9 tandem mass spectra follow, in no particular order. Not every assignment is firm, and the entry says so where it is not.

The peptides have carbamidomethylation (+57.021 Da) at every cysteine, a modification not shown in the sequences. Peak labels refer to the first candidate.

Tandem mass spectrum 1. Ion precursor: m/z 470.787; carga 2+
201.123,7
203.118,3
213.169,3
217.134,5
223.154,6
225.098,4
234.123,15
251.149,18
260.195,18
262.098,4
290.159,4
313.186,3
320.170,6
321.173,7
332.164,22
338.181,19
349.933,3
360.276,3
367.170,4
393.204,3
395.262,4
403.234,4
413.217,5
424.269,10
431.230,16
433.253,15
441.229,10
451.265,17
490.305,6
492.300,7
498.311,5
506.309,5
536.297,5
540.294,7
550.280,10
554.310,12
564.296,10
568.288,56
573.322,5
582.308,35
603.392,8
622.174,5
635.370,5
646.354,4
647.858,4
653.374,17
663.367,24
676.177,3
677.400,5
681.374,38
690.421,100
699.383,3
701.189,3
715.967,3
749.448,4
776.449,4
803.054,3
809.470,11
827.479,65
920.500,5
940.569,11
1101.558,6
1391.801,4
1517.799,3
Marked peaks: y2 (260.195), y4 (490.305), y5 (603.392), y6 (690.421), y7 (827.479), b2 (251.149), b3 (338.181), b4 (451.265), b5 (582.308), b6 (681.374), y7-H2O (809.470), b3-H2O (320.170), b4-H2O (433.253), b5-H2O (564.296), b6-H2O (663.367), b7-H2O (776.449), a2 (223.154), a5 (554.310), prec (940.569), int SI (201.123), int HS (225.098), int SIM (332.164), int SIMV (431.230)
Candidate sequences:
#1 LHSIMVLK, probability 0.99
Formula: C43H77N11O10S; Theoretical neutral mass: 939.5576 Da; Observed mass: 939.559 Da

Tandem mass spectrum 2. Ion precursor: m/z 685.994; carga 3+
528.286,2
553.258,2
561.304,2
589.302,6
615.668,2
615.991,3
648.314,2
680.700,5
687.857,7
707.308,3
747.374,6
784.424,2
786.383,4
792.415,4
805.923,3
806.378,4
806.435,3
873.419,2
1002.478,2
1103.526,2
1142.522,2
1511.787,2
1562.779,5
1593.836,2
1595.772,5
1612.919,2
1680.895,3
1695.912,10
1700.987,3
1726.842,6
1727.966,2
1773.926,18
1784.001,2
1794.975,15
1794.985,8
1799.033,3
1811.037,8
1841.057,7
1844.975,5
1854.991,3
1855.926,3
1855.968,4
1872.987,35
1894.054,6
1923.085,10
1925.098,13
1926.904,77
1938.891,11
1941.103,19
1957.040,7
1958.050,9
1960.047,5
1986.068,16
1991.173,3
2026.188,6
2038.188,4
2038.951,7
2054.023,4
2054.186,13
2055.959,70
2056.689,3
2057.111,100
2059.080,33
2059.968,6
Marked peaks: y7 (589.302), y9 (747.374), y11 (1002.478), y12 (1103.526), y16 (1562.779), b6 (707.308), b7 (806.378), b10-H2O++ (553.258), prec (2055.959)
Candidate sequences:
#1 SDQYGRVFTS[-18.0106]WTGGGAAASR, probability 0.25
#2 SDQYGRVFT[-18.0106]SWTGGGAAASR, probability 0.10
The peaks do not settle the modification site.
Observed mass: 2054.960 Da

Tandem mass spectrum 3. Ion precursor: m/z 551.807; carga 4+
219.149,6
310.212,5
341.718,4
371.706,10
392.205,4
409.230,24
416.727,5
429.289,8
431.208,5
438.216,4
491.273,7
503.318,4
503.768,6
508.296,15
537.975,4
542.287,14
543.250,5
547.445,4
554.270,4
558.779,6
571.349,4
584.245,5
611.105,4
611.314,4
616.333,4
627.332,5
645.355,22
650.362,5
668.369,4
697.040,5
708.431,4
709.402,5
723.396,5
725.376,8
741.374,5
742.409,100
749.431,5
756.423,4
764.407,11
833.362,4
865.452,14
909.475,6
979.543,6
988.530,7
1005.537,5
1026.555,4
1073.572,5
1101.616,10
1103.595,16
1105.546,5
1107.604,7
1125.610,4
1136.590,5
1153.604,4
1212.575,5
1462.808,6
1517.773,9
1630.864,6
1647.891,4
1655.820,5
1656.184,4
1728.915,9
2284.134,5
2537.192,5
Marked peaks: y3 (409.230), y4 (508.296), y5 (645.355), y6 (742.409), y6++ (371.706), y13 (1517.773), y14 (1630.864), y17++ (979.543), b13 (1462.808), y3-NH3 (392.205), y4-NH3 (491.273), y6-NH3 (725.376), a2 (219.149)
Candidate sequences:
#1 VFLTLLHFDS[-18.0106]PPIPHVPHR, probability 0.20
#2 VFLTLLHFD[-18.0106]SPPIPHVPHR, probability 0.10
The peaks do not settle the modification site.
Observed mass: 2203.199 Da

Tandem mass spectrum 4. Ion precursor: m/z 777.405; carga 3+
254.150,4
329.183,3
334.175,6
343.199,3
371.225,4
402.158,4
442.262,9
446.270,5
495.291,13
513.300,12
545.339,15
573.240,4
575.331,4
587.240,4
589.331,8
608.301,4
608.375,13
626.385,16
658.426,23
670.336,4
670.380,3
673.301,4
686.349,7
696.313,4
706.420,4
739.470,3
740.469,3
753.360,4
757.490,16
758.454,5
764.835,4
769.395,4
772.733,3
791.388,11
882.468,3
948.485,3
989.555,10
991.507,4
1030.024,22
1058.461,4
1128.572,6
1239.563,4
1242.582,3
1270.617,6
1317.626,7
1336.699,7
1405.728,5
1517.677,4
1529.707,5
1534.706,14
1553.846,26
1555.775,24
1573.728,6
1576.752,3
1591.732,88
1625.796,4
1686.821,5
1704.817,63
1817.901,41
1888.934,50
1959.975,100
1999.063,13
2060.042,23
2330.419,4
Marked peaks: y6 (589.331), y8 (791.388), y10 (991.507), y11 (1128.572), y12++ (608.301), y14 (1534.706), y15 (1591.732), y16 (1704.817), y17 (1817.901), y18 (1888.934), y19 (1959.975), y20++ (1030.024), b4 (371.225), b5 (442.262), b6 (513.300), b7 (626.385), b8 (739.470), y7-H2O (686.349), y14-NH3 (1517.677), y15-H2O (1573.728), y16-H2O (1686.821), b3-H2O (254.150), b6-H2O (495.291), b7-H2O (608.375)
Candidate sequences:
#1 GTIVAALLGW[+31.9898]TSHSISDGNGLTK, probability 0.85
Formula: C101H164N28O35; Theoretical neutral mass: 2329.1914 Da; Observed mass: 2329.193 Da

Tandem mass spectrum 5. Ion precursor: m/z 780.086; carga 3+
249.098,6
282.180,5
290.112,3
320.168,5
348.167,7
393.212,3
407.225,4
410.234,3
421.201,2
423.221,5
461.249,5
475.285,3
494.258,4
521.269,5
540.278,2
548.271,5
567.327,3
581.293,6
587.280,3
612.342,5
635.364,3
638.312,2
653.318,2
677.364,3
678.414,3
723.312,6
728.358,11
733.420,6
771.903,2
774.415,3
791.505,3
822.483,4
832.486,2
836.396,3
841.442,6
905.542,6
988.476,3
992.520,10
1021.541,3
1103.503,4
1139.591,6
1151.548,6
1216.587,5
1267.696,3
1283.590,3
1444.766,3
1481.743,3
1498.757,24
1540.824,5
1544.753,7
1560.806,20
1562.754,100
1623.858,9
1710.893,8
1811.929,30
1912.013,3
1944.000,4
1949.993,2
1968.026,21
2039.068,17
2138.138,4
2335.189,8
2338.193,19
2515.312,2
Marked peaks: y4 (475.285), y5 (612.342), y10++ (567.327), y12++ (677.364), y15 (1623.858), y16 (1710.893), y17 (1811.929), y19 (1968.026), y20 (2039.068), y21 (2138.138), b16++ (771.903), y19-H2O (1949.993), b3-H2O (282.180), b5-H2O (410.234), prec-NH3+++ (774.415)
Candidate sequences:
#1 ISVAGVTSGNVGYLAH[+15.9949]AIHQVTK, probability 0.70
Observed mass: 2337.236 Da

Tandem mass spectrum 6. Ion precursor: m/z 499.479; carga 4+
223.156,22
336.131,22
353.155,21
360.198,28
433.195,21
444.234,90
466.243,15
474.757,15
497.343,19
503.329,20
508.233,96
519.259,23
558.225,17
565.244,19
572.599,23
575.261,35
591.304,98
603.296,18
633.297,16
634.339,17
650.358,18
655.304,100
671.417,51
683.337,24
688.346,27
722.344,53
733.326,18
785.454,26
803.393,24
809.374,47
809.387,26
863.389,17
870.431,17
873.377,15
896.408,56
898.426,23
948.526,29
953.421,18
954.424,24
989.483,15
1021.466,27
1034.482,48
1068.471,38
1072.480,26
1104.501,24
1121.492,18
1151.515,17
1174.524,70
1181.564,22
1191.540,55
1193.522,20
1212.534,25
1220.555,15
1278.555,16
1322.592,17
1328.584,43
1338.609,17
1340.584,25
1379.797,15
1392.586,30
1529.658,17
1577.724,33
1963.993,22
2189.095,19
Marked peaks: y3 (508.233), y4 (655.304), y6 (873.377), y11 (1392.586), y12 (1529.658), b3 (353.155), b4 (466.243), b5 (603.296), b8 (898.426), b12 (1340.584), y3-CH4SO (444.234), y4-CH4SO (591.304), y5-CH4SO (722.344), y6-CH4SO (809.374), y7-CH4SO (896.408), y11-CH4SO (1328.584), b3-NH3 (336.131), b10-H2O (1104.501), b11-H2O (1191.540), b12-H2O (1322.592), a8 (870.431), int HTGH (433.195)
Candidate sequences:
#1 TNHIHTGHHSSMFWM[+15.9949]R, probability 0.80
Observed mass: 1993.887 Da

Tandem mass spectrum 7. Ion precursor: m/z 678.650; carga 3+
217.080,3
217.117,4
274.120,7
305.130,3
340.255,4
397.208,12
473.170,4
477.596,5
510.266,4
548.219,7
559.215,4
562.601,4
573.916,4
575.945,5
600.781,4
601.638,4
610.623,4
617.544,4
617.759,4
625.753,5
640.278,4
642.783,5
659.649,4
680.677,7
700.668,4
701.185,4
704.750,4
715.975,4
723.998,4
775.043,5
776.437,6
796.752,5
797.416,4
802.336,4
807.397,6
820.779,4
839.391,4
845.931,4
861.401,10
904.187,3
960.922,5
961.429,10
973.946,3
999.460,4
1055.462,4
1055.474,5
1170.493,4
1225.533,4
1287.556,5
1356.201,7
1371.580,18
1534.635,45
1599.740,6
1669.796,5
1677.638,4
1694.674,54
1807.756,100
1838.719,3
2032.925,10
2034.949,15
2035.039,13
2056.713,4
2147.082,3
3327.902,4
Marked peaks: y3 (397.208), y7 (861.401), y9 (1055.474), y10 (1170.493), y11++ (642.783), y12 (1371.580), y13 (1534.635), y14 (1694.674), y15 (1807.756), y16++ (960.922), b3 (340.255), y2-NH3 (217.117), y14-NH3 (1677.638), b8-H2O (961.429), int LC (274.120)
Candidate sequences:
#1 IILCYSNN[+0.9840]GHYDSVYSK, probability 0.95
Formula: C90H132N22O30S; Theoretical neutral mass: 2032.9200 Da; Observed mass: 2032.928 Da

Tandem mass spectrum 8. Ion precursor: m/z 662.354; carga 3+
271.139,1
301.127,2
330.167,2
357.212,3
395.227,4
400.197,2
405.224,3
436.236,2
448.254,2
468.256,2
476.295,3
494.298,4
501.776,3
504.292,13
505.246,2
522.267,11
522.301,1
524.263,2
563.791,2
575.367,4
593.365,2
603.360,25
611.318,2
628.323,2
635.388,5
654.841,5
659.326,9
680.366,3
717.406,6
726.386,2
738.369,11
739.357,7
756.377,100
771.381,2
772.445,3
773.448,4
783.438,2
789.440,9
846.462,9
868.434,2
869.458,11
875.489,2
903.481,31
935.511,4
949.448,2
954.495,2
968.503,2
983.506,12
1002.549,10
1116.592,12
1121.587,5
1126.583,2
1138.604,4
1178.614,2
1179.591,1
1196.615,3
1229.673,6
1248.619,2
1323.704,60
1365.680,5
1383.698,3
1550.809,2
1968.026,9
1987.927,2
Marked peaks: y4 (522.267), y5 (659.326), y5++ (330.167), y6 (756.377), y7 (869.458), y8 (983.506), y11 (1196.615), b4 (405.224), b5 (504.292), b6 (603.360), b7 (789.440), b7++ (395.227), b8 (846.462), b9 (903.481), b10 (1002.549), b10++ (501.776), b11 (1116.592), b12 (1229.673), b15 (1550.809), y6-H2O (738.369), y6-NH3 (739.357), y10-H2O (1121.587), y11-H2O (1178.614), y11-NH3 (1179.591), y12-NH3 (1365.680), a5 (476.295), a6 (575.367), a9 (875.489), int GVN (271.139), int WGG (301.127), int VWGG (400.197)
Candidate sequences:
#1 HT[-18.0106]IAVVWGGVNIPHSPYR, probability 0.80
Observed mass: 1984.040 Da

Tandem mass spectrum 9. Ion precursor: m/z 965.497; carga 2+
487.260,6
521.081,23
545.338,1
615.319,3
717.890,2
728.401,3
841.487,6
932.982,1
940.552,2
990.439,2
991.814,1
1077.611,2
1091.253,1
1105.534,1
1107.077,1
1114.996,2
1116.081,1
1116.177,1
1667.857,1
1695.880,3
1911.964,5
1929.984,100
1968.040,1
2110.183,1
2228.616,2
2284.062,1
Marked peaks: y4 (487.260), y5 (615.319), y6 (728.401), y7 (841.487), y8 (940.552), y9 (1077.611), y13++ (717.890), y16 (1695.880), b10 (990.439), prec (1929.984)
Candidate sequences:
#1 SFGFGGSNVHVILQPNTR, probability 0.90
Formula: C86H132N26O25; Theoretical neutral mass: 1928.9857 Da; Observed mass: 1928.979 Da

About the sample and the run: The material is from Mus musculus. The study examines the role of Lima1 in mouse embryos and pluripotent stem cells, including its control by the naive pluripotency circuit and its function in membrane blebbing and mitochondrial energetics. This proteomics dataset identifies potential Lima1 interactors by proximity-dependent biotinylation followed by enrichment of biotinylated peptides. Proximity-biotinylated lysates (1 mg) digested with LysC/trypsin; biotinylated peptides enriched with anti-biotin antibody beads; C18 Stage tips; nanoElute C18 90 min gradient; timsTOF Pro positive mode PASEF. The proteins were cleaved with trypsin. Tandem mass spectra were obtained on timsTOF Pro. Where isotope peaks gave a fragment's charge, it was converted to its singly charged m/z.